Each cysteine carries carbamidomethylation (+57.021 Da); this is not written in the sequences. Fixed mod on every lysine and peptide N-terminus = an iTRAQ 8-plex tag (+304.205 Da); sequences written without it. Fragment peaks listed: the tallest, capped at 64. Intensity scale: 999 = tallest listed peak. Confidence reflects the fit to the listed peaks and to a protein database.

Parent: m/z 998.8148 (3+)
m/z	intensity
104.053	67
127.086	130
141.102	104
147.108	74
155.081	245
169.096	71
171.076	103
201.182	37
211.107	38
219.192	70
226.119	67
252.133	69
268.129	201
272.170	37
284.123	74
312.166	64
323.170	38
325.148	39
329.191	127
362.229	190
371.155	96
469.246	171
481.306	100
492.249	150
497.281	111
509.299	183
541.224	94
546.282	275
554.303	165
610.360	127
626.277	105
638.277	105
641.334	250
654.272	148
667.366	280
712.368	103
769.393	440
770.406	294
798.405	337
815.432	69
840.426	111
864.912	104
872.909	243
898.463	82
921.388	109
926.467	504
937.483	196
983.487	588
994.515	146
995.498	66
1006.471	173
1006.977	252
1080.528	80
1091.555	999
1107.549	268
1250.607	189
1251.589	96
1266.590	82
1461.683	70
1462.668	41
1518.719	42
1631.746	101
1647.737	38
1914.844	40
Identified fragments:
M immonium 104.053
internal GP-CO 127.086
internal PA-CO 141.102
internal GP 155.081
internal PA 169.096
internal P(+15.99)G 171.076
internal PP(+15.99) 211.107
internal GPA 226.119
internal PGP 252.133
internal GPP(+15.99) 268.129
y2 272.170
internal P(+15.99)GP(+15.99) 284.123
y3-NH3 312.166
internal PGPA 323.170
internal GPP(+15.99)G 325.148
y3 329.191
b1 362.229
internal PSGE 371.155
y11++ 469.246
a2 481.306
y5 497.281
b2 509.299
internal P(+15.99)GPSGE 541.224
y13++ 546.282
y6 554.303
y7 641.334
b4 667.366
y8 712.368
y9 769.393
b5 798.405
y10 840.426
y20++ 872.909
b6 926.467
y11 937.483
b7 983.487
y12 994.515
y23++ 1006.471
y23++ M+1 1006.977
b8 1080.528
y13 1091.555
b10 1250.607
y17 1461.683
y18 1518.719
y19 1631.746
Proposed peptide: GFTGMQGPP(+15.99)GP(+15.99)P(+15.99)GPSGEPGPAGASGPAGPR - moderate, 65%
Neutral mass: 2993.423 Da

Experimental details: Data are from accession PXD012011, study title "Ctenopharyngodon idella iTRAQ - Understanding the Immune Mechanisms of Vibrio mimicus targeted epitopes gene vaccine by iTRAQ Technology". This sample is of Ctenopharyngodon idella origin. Digest: trypsin. The mass spectrometer used for acquisition was Q Exactive.